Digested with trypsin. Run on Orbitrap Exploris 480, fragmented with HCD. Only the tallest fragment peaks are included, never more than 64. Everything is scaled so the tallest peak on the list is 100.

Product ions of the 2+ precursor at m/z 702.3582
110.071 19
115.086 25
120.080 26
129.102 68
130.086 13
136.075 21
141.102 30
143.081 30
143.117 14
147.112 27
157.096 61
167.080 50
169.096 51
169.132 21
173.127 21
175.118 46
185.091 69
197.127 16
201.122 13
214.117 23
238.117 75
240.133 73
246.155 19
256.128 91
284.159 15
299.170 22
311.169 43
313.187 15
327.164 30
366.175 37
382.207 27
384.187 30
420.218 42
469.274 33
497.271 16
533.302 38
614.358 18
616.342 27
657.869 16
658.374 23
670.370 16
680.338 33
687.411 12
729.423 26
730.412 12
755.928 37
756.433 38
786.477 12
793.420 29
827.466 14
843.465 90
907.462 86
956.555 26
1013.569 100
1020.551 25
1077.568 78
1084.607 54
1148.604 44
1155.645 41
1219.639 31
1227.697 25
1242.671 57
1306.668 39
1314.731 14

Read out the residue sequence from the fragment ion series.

The precursor at m/z 702.3582 with charge 2+ has a neutral mass of 1402.702 Da.

We read the y series from the C-terminus, starting from water plus a proton (19.018):
y1 175.118: +156.100 = R
y(n) 420.218: +245.100 = a gap that fits M + N (order open)
y(n) 533.302: +113.084 = L/I
y(n) 680.338: +147.036 = M(+15.99)
y(n) 793.420: +113.082 = L/I
y(n) 907.462: +114.042 = N
y(n) 1020.551: +113.089 = L/I
y(n) 1077.568: +57.017 = G
y(n) 1148.604: +71.036 = A
y(n) 1219.639: +71.035 = A
y(n) 1306.668: +87.029 = S
Gap between the last y ion and the whole peptide (MH+): 97.04 = P

b ladder from the N-terminus, baseline proton = 1.007:
b2 185.091: +184.084 = a gap that fits P + S (order open)
b3 256.128: +71.037 = A
b4 327.164: +71.036 = A
b5 384.187: +57.023 = G
b6 497.271: +113.084 = L/I

Result: PSAAGLNLM[+15.9949]L(245.100 Da)R, incomplete where a mass is shown. I and L are not distinguished.

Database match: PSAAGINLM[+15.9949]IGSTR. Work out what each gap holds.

245.100 Da is GST, whose residues add up to 245.101.
Total: 1402.724 Da calculated, 1402.702 Da from the precursor.

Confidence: 90%
Explained peaks:
175.12: y1+
420.22: y4+
533.30: y5+
680.34: y6+
793.42: y7+
907.46: y8+
1020.55: y9+
1077.57: y10+
1148.60: y11+
1219.64: y12+
1306.67: y13+
185.09: b2+
256.13: b3+
327.16: b4+
384.19: b5+
497.27: b6+
616.34: y6-CH4SO+
729.42: y7-CH4SO+
843.47: y8-CH4SO+
956.56: y9-CH4SO+
1013.57: y10-CH4SO+
1084.61: y11-CH4SO+
1155.65: y12-CH4SO+
1242.67: y13-CH4SO+
167.08: b2-H2O+
238.12: b3-H2O+
366.18: b5-H2O+
157.10: a2+
299.17: a4+
469.27: a6+
670.37: precursor-CH4SO++
115.09: internal AA-CO
143.08: internal AA
313.19: internal AAGI